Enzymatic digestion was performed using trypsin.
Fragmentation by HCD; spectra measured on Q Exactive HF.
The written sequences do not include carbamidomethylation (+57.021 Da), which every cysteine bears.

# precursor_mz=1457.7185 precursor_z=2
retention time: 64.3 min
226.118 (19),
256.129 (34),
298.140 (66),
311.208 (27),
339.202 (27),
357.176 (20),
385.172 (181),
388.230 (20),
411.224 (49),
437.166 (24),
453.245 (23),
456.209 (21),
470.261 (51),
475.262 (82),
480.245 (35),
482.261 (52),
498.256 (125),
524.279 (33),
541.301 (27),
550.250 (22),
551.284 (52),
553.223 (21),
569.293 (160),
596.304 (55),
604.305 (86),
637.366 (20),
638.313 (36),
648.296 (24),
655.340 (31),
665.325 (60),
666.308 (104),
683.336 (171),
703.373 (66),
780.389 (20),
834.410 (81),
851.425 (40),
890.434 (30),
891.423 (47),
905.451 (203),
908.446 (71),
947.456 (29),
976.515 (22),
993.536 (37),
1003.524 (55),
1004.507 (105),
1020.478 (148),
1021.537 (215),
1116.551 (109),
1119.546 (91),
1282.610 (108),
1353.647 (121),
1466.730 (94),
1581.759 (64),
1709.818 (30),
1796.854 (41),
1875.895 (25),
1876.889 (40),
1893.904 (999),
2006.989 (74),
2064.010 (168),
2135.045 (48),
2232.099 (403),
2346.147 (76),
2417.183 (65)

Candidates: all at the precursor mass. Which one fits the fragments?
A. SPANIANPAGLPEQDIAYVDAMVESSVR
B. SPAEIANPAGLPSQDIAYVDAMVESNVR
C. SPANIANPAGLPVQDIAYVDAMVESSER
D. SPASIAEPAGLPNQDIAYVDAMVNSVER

B = SPAEIANPAGLPSQDIAYVDAMVESNVR.

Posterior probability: 99%
Marked peaks: int. PAG 226.118; b3 256.129; int. PAE 298.140; int. PAGL 339.202; a4 357.176; b4 385.172; y3 388.230; int. PAEI 411.224; a5 470.261; y4 475.262; b5-H2O 480.245; int. PAEIA 482.261; b5 498.256; a6 541.301; b6-H2O 551.284; b6 569.293; int. PAEIAN 596.304; y5 604.305; a7 655.340; b7-H2O 665.325; b7-NH3 666.308; b7 683.336; y6 703.373; b8 780.389; y7 834.410; b9 851.425; b10-H2O 890.434; b10-NH3 891.423; y8 905.451; b10 908.446; y17^2 947.456; a11 993.536; b11-H2O 1003.524; b11-NH3 1004.507; y9 1020.478; b11 1021.537; y21^2 1116.551; y10 1119.546; y11 1282.610; y12 1353.647; y13 1466.730; y14 1581.759; y15 1709.818; y16 1796.854; y17-H2O 1875.895; y17-NH3 1876.889; y17 1893.904; y18 2006.989; y19 2064.010; y20 2135.045; y21 2232.099; y22 2346.147; y23 2417.183